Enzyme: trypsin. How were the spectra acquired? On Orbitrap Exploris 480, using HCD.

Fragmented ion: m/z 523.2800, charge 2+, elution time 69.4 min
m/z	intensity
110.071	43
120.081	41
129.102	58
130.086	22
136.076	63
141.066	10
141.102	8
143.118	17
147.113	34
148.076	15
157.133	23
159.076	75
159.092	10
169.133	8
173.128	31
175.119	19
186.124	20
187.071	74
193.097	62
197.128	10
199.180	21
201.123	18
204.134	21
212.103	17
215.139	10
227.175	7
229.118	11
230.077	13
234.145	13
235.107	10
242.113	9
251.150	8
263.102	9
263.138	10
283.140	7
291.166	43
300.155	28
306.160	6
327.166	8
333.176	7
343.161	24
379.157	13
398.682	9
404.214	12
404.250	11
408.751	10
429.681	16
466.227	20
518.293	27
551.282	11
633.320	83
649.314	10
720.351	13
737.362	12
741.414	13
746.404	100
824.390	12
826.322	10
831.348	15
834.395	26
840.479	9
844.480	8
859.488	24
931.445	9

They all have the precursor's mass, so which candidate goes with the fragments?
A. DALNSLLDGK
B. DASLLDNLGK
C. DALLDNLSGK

(C)

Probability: 0.99
Interpreted peaks: 147.113 (y1), 204.134 (y2), 291.166 (y3), 404.250 (y4), 518.293 (y5), 633.320 (y6), 746.404 (y7), 859.488 (y8), 187.071 (b2), 300.155 (b3), 129.102 (y1-H2O), 130.086 (y1-NH3), 186.124 (y2-H2O), 159.076 (a2), 343.161 (internal-LDN)